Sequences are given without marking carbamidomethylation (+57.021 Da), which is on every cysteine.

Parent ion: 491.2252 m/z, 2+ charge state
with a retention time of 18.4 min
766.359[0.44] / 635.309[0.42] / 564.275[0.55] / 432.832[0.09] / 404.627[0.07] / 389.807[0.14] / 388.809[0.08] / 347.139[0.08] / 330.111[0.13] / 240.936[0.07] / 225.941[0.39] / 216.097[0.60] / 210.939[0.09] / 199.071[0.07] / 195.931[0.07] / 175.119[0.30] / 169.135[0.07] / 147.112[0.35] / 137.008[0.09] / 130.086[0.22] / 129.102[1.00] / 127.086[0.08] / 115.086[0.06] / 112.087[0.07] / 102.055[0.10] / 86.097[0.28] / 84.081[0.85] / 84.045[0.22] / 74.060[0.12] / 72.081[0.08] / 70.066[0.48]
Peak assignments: 216.097 -> b2; 564.275 -> y5; 766.359 -> y7; 635.309 -> y6; 175.119 -> y1; 84.045 -> immonium Q-NH3; 330.111 -> b3-NH3; 74.060 -> a1; 347.139 -> b3; 112.087 -> immonium R-NH3; 199.071 -> b2-NH3
ID: TNMASSSQR
Estimated confidence: very high, 99%
Calculated mass: 980.4345 Da; Error: +1.3 ppm; Cleavages seen: 4 of 8; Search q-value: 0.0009; Neutral mass: 980.436 Da

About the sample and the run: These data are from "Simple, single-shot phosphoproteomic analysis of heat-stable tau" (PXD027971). Species in the dataset: Macaca mulatta and Rattus norvegicus. Digested with trypsin. The measurements were made on Q Exactive.